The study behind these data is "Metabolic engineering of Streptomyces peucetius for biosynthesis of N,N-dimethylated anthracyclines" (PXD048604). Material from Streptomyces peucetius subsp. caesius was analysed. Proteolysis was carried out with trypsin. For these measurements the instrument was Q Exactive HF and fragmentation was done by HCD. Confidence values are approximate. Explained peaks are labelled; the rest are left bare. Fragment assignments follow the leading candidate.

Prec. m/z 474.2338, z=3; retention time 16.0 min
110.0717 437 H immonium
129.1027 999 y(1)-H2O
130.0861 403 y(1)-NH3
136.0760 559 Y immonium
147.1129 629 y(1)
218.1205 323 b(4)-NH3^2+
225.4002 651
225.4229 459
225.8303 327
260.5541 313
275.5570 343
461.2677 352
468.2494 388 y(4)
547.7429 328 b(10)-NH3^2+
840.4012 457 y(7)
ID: KSVHEPM(ox)QTGYK, good, 90%
Modified residues: oxidation on M7
Calculated monoisotopic mass: 1419.6816 Da
Mass error: -1.5 ppm
Bonds covered: 3 of 11
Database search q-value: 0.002
Source protein: ATP synthase subunit alpha (atpA, A0ABY6IC07)
Taxon: Streptomyces peucetius
Measured neutral mass: 1419.680 Da
Residues whose order the peaks leave open: K1-E5, P6-Q8, T9-Y11